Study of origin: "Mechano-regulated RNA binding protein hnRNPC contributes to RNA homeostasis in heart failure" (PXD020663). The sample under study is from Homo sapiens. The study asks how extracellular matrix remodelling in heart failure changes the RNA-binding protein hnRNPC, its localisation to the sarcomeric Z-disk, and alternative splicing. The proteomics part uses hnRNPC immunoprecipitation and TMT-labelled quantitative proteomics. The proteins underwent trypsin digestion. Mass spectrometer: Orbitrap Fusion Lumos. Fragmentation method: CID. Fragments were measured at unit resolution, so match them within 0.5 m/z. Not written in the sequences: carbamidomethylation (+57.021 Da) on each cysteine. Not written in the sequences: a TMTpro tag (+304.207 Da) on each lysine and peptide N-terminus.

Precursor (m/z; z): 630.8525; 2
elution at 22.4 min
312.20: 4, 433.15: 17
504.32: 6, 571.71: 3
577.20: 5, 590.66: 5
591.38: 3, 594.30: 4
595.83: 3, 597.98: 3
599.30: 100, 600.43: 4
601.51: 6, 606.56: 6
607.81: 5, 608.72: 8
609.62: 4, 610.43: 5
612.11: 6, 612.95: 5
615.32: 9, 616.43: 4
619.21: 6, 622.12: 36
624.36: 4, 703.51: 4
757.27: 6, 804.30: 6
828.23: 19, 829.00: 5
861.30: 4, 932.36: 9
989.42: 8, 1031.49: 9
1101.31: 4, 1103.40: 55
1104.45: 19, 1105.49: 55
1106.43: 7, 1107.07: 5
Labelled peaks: y8 757.27; y9 828.23; b1 433.15; b2 504.32; b5 804.30; b6 861.30; b7 932.36; b8 989.42; y7-NH3 612.11; b3-NH3 615.32; precursor-H2O(2+) 622.12; b3-NH3+i 616.43
Assignment: QAQATGAGPR
Certainty: 99%
PTMs: only the fixed ones
Chemical formula: C46[13C]7H90N16[15N]2O17
Calculated monoisotopic mass: 1259.6907 Da
Backbone bonds with an ion: 6 of 9
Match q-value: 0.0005
Protein match: Striated muscle preferentially expressed protein kinase (SPEG, Q15772)
Protein positions: 214-223
Taxon: Homo sapiens